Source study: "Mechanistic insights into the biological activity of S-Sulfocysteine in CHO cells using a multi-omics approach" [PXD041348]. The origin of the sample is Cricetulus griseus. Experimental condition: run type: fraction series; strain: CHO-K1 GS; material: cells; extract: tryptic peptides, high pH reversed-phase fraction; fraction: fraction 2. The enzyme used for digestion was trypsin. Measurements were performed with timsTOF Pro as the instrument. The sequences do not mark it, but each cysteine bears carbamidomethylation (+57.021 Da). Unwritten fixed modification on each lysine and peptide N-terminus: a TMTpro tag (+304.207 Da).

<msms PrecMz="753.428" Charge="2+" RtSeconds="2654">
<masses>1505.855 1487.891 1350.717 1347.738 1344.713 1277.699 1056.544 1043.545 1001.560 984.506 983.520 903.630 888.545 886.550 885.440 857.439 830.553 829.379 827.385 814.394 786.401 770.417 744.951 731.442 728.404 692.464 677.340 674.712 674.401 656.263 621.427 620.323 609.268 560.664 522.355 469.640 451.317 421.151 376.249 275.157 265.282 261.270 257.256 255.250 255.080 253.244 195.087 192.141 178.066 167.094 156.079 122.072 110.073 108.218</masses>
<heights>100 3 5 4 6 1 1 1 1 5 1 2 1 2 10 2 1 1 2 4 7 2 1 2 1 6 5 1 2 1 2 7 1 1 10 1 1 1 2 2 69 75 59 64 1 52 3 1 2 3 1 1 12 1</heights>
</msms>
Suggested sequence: AEDGHAVAK
Match confidence: fairly confident
Formula: C53[13C]14H110N14[15N]4O20 | Monoisotopic mass: 1504.8495 Da | Matched intensity: 32% | Precursor neutral mass: 1504.841 Da
Peak identities:
110.073 → immonium H
376.249 → b1
451.317 → y1
522.355 → y2
620.323 → b3
621.427 → y3
677.340 → b4
692.464 → y4
786.401 → a5
814.394 → b5
857.439 → a6
885.440 → b6
886.550 → y6
984.506 → b7
1001.560 → y7
1505.855 → prec